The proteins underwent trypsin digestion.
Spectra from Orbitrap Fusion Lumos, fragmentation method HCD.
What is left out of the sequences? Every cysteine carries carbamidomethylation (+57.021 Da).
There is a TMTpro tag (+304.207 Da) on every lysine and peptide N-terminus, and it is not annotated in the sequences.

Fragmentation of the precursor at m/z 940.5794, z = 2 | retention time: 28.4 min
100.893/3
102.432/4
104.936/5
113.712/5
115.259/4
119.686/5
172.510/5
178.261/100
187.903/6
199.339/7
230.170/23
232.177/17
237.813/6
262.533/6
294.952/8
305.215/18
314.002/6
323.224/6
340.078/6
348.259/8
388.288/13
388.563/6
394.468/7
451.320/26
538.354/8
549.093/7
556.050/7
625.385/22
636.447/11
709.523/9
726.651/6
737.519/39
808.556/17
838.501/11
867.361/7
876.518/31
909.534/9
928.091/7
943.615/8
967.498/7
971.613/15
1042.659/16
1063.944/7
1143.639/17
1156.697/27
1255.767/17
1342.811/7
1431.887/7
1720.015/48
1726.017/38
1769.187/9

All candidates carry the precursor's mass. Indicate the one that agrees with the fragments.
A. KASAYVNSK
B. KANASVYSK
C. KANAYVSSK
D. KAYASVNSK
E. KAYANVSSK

The answer is KAYANVSSK, option E. Matched fragment ions of the b and y series: 6 for A, 6 for B, 9 for C, 10 for D and 13 for E.

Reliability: firm
Fragment matches: 305.215 (tag ion), 451.320 (y1), 538.354 (y2), 625.385 (y3), 709.523 (a1), 737.519 (b1), 808.556 (b2), 838.501 (y5), 909.534 (y6), 943.615 (a3), 971.613 (b3), 1042.659 (b4), 1143.639 (y8), 1156.697 (b5), 1255.767 (b6), 1342.811 (b7)